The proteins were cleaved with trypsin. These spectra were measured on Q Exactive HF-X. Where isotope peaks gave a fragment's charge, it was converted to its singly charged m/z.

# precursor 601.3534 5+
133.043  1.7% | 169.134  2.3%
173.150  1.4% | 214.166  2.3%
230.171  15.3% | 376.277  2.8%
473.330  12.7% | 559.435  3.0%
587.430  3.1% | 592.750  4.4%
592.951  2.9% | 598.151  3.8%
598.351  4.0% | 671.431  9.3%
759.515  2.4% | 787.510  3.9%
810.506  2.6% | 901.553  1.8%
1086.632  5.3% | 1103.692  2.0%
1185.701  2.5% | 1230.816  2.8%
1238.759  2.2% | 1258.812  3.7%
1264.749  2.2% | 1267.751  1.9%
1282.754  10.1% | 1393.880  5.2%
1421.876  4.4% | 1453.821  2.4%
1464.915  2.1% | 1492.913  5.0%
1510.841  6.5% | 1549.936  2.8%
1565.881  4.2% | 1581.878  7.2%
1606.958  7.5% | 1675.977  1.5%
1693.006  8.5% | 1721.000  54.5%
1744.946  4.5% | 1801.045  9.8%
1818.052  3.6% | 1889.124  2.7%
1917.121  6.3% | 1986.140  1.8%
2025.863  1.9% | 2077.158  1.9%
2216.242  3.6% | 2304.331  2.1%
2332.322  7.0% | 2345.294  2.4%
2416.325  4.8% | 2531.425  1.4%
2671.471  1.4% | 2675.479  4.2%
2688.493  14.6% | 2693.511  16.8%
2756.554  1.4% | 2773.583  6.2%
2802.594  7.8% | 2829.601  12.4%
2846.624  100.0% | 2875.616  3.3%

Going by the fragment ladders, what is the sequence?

The precursor is at m/z 601.3534, its charge is 5+, and its neutral mass is 3001.731 Da.

For the y series, read from the C-terminus and start from water plus a proton (19.018):
y1 376.277: +357.259 = K(+229.16)
y2 473.330: +97.053 = P
y4 671.431: +198.101 = possibly P + T
y? 1086.632: +415.201 = residues not identified by this step
y? 1185.701: +99.069 = V
y? 1282.754: +97.053 = P
y? 1453.821: +171.067 = possibly G + N
y? 1510.841: +57.020 = G
y? 1581.878: +71.037 = A
y? 1744.946: +163.068 = Y
y? 2216.242: +471.296 = possibly K(+229.16) + N
y? 2345.294: +129.052 = E
y? 2416.325: +71.031 = A
From the end of the y ladder to the whole peptide (MH+): 586.41 = K(+229.16) with the terminal +229.16

b series, read from the N-terminus, starting from a proton (1.007):
b1 587.430: +586.423 = K(+229.16) with the terminal +229.16
b3 787.510: +200.080 = possibly A + E
b4 901.553: +114.043 = N
b5 1258.812: +357.259 = K(+229.16)
b6 1421.876: +163.064 = Y
b7 1492.913: +71.037 = A
b8 1549.936: +57.023 = G
b9 1606.958: +57.022 = G
b10 1721.000: +114.042 = N
b11 1818.052: +97.052 = P
b12 1917.121: +99.069 = V
b13 2077.158: +160.037 = C(+57.02)
b15 2332.322: +255.164 = possibly R + V

Combined: (+229.16)-K(+229.16)AENK(+229.16)YAGGNPVC(+57.02)[gap 255.164][gap 198.101]PK(+229.16). These steps give only the mass of each gap.

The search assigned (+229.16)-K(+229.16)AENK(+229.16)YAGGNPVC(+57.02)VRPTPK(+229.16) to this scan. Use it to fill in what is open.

Gap 255.164 -> VR (255.170)
Gap 198.101 -> PT (198.100)
Its calculated mass is 3001.731 Da, and the precursor gives 3001.731.

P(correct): 99%
Assignments: 133.043 = imm(C(cam)), 230.171 = whole tag, 376.277 = y1+, 473.330 = y2+, 559.435 = a1+, 587.430 = b1+, 671.431 = y4+, 759.515 = a3+, 787.510 = b3+, 810.506 = y5-NH3+, 901.553 = b4+, 1086.632 = y7+, 1185.701 = y8+, 1230.816 = a5+, 1258.812 = b5+, 1264.749 = y9-H2O+, 1282.754 = y9+, 1393.880 = a6+, 1421.876 = b6+, 1453.821 = y11+, 1464.915 = a7+, 1492.913 = b7+, 1510.841 = y12+, 1549.936 = b8+, 1581.878 = y13+, 1606.958 = b9+, 1693.006 = a10+, 1721.000 = b10+, 1744.946 = y14+, 1818.052 = b11+, 1889.124 = a12+, 1917.121 = b12+, 2077.158 = b13+, 2216.242 = y16+, 2304.331 = a15+, 2332.322 = b15+, 2345.294 = y17+, 2416.325 = y18+